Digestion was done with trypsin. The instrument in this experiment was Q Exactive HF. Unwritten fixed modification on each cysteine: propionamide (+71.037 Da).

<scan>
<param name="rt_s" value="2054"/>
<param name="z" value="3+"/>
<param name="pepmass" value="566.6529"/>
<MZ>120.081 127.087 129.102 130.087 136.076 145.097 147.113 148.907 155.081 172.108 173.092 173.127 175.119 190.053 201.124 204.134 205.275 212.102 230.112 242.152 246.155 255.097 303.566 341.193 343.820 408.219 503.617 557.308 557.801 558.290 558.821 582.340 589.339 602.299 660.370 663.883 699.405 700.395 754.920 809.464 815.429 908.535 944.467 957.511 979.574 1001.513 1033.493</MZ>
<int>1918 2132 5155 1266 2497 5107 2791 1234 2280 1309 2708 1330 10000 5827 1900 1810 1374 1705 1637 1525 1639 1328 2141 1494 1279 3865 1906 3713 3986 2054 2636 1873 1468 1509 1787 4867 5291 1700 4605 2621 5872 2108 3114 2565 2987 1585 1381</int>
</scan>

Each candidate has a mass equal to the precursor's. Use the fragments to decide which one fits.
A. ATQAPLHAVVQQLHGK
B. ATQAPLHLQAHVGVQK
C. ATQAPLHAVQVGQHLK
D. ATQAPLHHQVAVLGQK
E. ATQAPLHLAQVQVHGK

A, which is ATQAPLHAVVQQLHGK. The b and y ions that match come to 11 for A, 6 for B, 9 for C, 6 for D and 8 for E.

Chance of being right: 99%
Labelled peaks: 129.102: y1-H2O, 130.087: y1-NH3, 145.097: a2, 147.113: y1, 155.081: b2-H2O, 173.092: b2, 204.134: y2, 341.193: y3, 558.821: b11^2, 582.340: y5, 663.883: y12^2, 699.405: y13^2, 754.920: y14-NH3^2, 809.464: y7, 908.535: y8, 979.574: y9